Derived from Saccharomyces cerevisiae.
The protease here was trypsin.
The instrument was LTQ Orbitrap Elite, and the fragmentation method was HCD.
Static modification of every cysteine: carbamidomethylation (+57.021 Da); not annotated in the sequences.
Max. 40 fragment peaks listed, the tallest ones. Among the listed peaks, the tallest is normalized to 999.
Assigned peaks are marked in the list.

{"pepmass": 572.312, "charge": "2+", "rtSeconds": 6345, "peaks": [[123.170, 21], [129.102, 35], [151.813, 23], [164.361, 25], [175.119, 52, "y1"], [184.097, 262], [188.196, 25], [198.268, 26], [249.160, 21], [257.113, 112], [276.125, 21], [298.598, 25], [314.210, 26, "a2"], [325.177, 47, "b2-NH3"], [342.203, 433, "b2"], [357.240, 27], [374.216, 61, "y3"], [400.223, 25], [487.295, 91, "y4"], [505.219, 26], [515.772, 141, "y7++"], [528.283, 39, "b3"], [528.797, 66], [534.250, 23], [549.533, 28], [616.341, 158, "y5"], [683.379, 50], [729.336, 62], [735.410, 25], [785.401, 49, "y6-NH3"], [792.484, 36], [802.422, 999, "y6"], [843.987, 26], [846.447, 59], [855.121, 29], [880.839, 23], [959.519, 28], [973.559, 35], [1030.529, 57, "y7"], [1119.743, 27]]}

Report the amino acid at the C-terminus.
The residue is arginine (R).

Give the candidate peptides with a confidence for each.
LK[+100.0160]WELAQR, probability 0.99

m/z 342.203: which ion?
The signal at m/z 342.203 is annotated b2: the first 2 residues (LK), charge 1+.

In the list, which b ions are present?
b2 and b3.